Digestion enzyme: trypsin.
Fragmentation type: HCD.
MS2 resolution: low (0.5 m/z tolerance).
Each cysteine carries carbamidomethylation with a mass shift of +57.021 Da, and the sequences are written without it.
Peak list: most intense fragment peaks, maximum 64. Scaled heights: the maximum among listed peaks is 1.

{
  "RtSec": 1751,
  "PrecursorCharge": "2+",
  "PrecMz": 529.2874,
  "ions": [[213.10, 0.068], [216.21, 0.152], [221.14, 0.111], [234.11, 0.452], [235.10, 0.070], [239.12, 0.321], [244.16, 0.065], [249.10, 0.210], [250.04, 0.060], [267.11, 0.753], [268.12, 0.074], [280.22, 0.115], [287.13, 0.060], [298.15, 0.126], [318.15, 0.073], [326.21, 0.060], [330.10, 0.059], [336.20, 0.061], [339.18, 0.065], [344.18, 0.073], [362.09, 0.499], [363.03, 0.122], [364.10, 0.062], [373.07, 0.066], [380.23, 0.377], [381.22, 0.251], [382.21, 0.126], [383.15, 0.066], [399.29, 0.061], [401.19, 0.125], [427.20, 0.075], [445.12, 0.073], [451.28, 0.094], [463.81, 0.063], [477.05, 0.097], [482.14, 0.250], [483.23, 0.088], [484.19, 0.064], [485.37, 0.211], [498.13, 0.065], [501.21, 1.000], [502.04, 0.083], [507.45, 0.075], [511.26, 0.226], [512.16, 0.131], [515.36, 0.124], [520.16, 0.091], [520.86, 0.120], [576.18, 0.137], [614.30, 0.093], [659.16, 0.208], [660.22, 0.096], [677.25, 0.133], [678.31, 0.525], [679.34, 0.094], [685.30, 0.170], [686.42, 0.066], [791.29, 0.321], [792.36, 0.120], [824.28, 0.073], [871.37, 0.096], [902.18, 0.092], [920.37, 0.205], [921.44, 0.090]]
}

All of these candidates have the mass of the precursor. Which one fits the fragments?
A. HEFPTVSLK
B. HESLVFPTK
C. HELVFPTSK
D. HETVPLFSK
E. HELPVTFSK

E fits best. Matches among the b and y ions: 5 for A, 4 for B, 9 for C, 8 for D and 14 for E.

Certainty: near certain
Peak identities: 234.11 = y2+; 239.12 = a2+; 249.10 = b2-H2O+; 267.11 = b2+; 362.09 = b3-H2O+; 363.03 = b3-H2O+ isotope; 380.23 = b3+; 477.05 = b4+; 482.14 = y4+; 483.23 = y4+ isotope; 520.16 = precursor-H2O++; 576.18 = b5+; 659.16 = b6-H2O+; 660.22 = b6-H2O+ isotope; 677.25 = b6+; 678.31 = y6+; 679.34 = y6+ isotope; 791.29 = y7+; 792.36 = y7+ isotope; 824.28 = b7+; 920.37 = y8+; 921.44 = y8+ isotope